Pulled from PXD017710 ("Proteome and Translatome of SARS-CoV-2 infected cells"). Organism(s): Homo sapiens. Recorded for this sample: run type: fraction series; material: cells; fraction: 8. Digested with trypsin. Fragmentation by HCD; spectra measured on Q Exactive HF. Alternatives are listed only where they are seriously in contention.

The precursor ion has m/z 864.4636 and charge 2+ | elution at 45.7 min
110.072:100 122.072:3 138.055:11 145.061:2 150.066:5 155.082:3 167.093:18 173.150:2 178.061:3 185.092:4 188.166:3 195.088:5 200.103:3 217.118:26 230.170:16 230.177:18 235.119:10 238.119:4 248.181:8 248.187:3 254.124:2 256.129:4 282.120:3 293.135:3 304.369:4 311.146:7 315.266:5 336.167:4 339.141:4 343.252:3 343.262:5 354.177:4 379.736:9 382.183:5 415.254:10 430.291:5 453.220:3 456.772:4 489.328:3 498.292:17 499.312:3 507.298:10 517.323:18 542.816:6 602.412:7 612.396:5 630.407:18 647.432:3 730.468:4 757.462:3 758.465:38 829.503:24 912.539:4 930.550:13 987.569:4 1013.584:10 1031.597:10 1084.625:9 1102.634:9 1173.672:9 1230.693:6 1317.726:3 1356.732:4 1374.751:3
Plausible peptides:
  [TMT6plex]-ISSIQATTAAGSGHPT (near certain, 99%)
PTMs: a TMT 6/10/11-plex tag on the N-terminus
Calculated monoisotopic mass: 1726.9053 Da
Precursor mass error: +4.3 ppm
Share of listed intensity explained: 70%
Protein: Transketolase (TKT, P29401)
Protein positions: 24-39
Species: Homo sapiens
Precursor neutral mass: 1726.913 Da
Termini: one end was not made by the enzyme
Residues the ladder does not order: P15-T16
Identified fragments:
110.072 100 immonium H
122.072 3 unassigned
138.055 11 unassigned
145.061 2 internal-GS
150.066 5 unassigned
155.082 3 unassigned
167.093 18 internal-GH-CO
173.150 2 unassigned
178.061 3 unassigned
185.092 4 unassigned
188.166 3 unassigned
195.088 5 internal-GH
200.103 3 internal-QA
217.118 26 y2+
230.170 16 tag ion
230.177 18 unassigned
235.119 10 internal-HP
238.119 4 unassigned
248.181 8 unassigned
248.187 3 unassigned
254.124 2 unassigned
256.129 4 unassigned
282.120 3 internal-SGH
293.135 3 unassigned
304.369 4 unassigned
311.146 7 unassigned
315.266 5 unassigned
336.167 4 y3-H2O+
339.141 4 internal-GSGH
343.252 3 b1+
343.262 5 unassigned
354.177 4 y3+
379.736 9 unassigned
382.183 5 unassigned
415.254 10 unassigned
430.291 5 b2+
453.220 3 unassigned
456.772 4 unassigned
489.328 3 a3+
498.292 17 unassigned
499.312 3 b3-H2O+
507.298 10 unassigned
517.323 18 b3+
542.816 6 unassigned
602.412 7 a4+
612.396 5 b4-H2O+
630.407 18 b4+
647.432 3 unassigned
730.468 4 a5+
757.462 3 unassigned
758.465 38 b5+
829.503 24 b6+
912.539 4 b7-H2O+
930.550 13 b7+
987.569 4 unassigned
1013.584 10 b8-H2O+
1031.597 10 b8+
1084.625 9 b9-H2O+
1102.634 9 b9+
1173.672 9 b10+
1230.693 6 b11+
1317.726 3 b12+
1356.732 4 b13-H2O+
1374.751 3 b13+